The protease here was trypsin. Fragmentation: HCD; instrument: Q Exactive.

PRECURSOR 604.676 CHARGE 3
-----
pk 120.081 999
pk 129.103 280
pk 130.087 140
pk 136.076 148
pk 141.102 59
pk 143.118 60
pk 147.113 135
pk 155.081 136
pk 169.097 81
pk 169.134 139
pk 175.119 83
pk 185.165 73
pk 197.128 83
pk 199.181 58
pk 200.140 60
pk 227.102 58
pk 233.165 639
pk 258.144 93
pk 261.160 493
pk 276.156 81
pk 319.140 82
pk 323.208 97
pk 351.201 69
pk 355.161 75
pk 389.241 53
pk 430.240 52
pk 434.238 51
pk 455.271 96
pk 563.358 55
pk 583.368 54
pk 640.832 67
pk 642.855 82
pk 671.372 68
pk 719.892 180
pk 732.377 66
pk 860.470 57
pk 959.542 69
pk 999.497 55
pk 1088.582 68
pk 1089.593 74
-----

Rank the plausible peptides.
1. LFIPGPVEVKEDVLEK 0.99

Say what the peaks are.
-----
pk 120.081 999 imm(F)
pk 129.103 280 y1-H2O
pk 130.087 140 y1-NH3
pk 136.076 148 ?
pk 141.102 59 ?
pk 143.118 60 ?
pk 147.113 135 y1
pk 155.081 136 internal PG
pk 169.097 81 ?
pk 169.134 139 internal PV-CO
pk 175.119 83 ?
pk 185.165 73 ?
pk 197.128 83 internal PV
pk 199.181 58 ?
pk 200.140 60 ?
pk 227.102 58 ?
pk 233.165 639 a2
pk 258.144 93 y2-H2O
pk 261.160 493 b2
pk 276.156 81 y2
pk 319.140 82 ?
pk 323.208 97 ?
pk 351.201 69 internal PGPV
pk 355.161 75 ?
pk 389.241 53 y3
pk 430.240 52 ?
pk 434.238 51 ?
pk 455.271 96 ?
pk 563.358 55 ?
pk 583.368 54 ?
pk 640.832 67 ?
pk 642.855 82 y11++
pk 671.372 68 y12++
pk 719.892 180 y13++
pk 732.377 66 y6
pk 860.470 57 y7
pk 959.542 69 y8
pk 999.497 55 ?
pk 1088.582 68 y9
pk 1089.593 74 y9 13C
-----